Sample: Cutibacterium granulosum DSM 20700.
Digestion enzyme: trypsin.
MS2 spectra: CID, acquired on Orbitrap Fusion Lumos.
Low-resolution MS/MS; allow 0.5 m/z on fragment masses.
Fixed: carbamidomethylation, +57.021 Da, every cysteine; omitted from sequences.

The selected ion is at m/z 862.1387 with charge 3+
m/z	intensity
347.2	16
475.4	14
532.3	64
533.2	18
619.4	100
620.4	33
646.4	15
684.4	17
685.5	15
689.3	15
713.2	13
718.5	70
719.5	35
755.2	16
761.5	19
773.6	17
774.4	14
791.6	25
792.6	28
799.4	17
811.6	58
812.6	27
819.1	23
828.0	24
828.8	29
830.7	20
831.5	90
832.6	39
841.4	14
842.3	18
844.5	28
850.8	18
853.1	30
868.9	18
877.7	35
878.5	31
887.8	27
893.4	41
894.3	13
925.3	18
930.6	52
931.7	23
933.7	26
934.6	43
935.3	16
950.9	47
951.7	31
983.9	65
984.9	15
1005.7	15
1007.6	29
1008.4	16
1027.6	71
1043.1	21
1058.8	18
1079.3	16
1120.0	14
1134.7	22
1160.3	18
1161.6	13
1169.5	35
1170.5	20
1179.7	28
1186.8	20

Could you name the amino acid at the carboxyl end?
It is lysine (K).

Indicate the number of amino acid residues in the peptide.
Residues: 24.

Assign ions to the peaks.
y3+ +VTK: 347.2
y4+ +Q: 475.4
y5+ +G: 532.3
y6+ +S: 619.4
y7+ +V: 718.5
y8+ +I: 831.5
y9+ +V: 930.6
y10+ +Q: 1058.8
y17++: 887.8
y20++ +VLV: 1043.1
b7+: 811.6
b15++: 828.0
b16++ +V: 877.7
b18++ +IV: 983.9
b21++ +SGQ: 1120.0
b9-H2O+: 1005.7
b15-H2O++: 819.1
b22-H2O++: 1160.3
b22++ or y22++: 1169.5
y5+ isotope: 533.2
y6+ isotope: 620.4
y7+ isotope: 719.5
b7+ isotope: 812.6
y8+ isotope: 832.6
y9+ isotope: 931.7

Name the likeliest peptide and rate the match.
FVRPVLVPDTDEGTQVIVSGQVTK (0.99)

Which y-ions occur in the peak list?
y3, y4, y5, y6, y7, y8, y9, y10, y17 and y20.

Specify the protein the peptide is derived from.
Dehydratase (L860_01120, A0A9X5LUM1), residues 84 to 107.